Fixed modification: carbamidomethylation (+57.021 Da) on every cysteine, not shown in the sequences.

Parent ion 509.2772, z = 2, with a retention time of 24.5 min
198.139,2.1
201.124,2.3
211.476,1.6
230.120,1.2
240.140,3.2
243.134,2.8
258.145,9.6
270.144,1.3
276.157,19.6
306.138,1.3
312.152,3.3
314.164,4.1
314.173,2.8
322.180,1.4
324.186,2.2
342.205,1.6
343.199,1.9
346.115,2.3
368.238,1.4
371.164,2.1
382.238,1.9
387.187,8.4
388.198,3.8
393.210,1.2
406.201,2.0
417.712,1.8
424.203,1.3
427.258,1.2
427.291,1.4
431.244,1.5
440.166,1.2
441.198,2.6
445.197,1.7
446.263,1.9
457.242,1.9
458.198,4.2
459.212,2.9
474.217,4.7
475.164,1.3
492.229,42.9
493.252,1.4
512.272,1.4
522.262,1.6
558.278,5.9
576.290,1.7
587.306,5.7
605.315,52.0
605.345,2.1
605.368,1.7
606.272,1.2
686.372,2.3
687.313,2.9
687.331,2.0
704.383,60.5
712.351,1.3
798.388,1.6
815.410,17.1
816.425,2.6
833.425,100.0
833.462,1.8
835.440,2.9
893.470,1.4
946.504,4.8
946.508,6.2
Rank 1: ALEVLSEEK
Estimated confidence: 99%
PTMs: none
Formula: C44H76N10O17
Precursor error: +0.8 ppm
Explained intensity: 78%
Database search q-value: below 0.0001
Order not shown by the fragments: S6-E7, E8-K9
Annotated peaks:
| m/z | ion |
|---|---|
| 201.124 | int. LS |
| 243.134 | int. LE |
| 258.145 | y2-H2O |
| 276.157 | y2 |
| 314.173 | b3 |
| 342.205 | int. LEV |
| 387.187 | y3-H2O |
| 459.212 | int. LSEE |
| 474.217 | y4-H2O |
| 492.229 | y4 |
| 587.306 | y5-H2O |
| 605.315 | y5 |
| 686.372 | y6-H2O |
| 704.383 | y6 |
| 815.410 | y7-H2O |
| 833.425 | y7 |
| 946.508 | y8 |

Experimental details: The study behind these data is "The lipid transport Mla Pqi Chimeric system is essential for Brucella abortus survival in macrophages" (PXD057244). Taxon: Brucella abortus. Sample conditions: material: cell lysate; extract: Strep-tag affinity pull-down of MpcA (MagStrep XT beads). enzyme=trypsin. The mass spectrometer was timsTOF Pro.